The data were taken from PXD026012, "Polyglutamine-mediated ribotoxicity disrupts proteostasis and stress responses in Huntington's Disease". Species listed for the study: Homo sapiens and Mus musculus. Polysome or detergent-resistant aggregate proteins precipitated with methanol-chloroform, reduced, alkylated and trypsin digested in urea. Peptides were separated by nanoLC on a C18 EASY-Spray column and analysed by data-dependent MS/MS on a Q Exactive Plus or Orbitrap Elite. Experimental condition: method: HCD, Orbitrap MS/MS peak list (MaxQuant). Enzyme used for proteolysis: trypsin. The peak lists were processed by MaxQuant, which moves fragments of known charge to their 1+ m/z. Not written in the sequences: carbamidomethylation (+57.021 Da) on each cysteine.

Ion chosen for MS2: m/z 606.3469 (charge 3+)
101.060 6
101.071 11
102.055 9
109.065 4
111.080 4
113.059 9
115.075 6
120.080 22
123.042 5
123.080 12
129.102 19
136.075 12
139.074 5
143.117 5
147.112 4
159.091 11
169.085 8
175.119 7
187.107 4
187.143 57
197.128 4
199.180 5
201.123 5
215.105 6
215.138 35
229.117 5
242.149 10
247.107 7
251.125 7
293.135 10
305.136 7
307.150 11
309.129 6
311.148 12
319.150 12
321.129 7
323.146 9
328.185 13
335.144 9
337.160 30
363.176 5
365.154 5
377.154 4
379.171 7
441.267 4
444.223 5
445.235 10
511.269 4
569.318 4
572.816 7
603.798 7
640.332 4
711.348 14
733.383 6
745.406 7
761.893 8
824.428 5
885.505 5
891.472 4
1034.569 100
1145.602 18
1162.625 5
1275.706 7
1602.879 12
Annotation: 1034.569: y9; 187.143: a2; 215.138: b2; 337.160: int(HQA); 1145.602: y10-NH3; 711.348: y6; 328.185: int(IDV); 1602.879: y14; 101.071: imm. Q; 242.149: int(LQ); 102.055: imm. E; 1275.706: y11; 175.119: y1; 572.816: y10-H2O++; 745.406: y13++; 1162.625: y10; 201.123: int(ID-CO); 824.428: y7; 229.117: int(ID); 511.269: y4; 441.267: int(LIDV); 197.128: b2-H2O
Peptide: TLIDVLQPLIAEHQAR (prob. 0.99)
Chemical formula: C81H137N23O24
Precursor mass error: -1.0 ppm
Cleavages seen: 9 of 15
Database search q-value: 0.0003